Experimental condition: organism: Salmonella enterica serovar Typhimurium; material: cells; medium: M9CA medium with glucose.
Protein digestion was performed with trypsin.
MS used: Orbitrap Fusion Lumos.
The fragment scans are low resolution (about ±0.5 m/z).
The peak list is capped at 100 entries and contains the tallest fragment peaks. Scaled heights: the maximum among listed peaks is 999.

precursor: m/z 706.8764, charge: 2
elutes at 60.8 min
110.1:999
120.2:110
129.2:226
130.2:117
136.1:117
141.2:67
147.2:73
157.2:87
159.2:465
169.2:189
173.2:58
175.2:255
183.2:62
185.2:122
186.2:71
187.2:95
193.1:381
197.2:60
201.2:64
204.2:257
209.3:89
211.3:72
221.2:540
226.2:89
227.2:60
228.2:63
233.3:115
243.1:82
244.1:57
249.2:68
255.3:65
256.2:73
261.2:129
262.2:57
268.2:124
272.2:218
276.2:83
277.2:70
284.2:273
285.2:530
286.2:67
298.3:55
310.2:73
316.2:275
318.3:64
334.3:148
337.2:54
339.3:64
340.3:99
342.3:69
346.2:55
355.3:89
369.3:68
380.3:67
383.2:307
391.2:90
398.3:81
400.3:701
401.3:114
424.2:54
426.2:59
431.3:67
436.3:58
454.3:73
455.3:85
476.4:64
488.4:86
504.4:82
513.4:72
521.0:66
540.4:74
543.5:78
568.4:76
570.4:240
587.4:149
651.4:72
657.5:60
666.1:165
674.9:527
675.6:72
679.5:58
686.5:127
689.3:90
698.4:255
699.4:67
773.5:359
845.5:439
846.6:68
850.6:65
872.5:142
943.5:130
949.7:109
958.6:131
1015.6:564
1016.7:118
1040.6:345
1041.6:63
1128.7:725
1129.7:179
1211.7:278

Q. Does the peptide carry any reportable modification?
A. Yes. Reportable: oxidation on M2.

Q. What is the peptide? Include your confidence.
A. HM(+15.99)LGLFQGIPGAR
Confidence: firm, 99%

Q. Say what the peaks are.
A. y11 = 1128.7; y4 = 400.3; y10 = 1015.6; b2 = 285.2; y8 = 845.5; y4-NH3 = 383.2; y7 = 698.4; y1 = 175.2; y6 = 570.4; y11 isotope = 1129.7; a8 = 872.5; y9 = 958.6; y10 isotope = 1016.7; y4 isotope = 401.3; imm(F) = 120.2; y1-H2O = 157.2; b4 = 455.3; b3 = 398.3; b5 = 568.4; a5 = 540.4; y5 = 513.4; y8 isotope = 846.6; b3-H2O = 380.3; y7 isotope = 699.4; y2-H2O = 228.2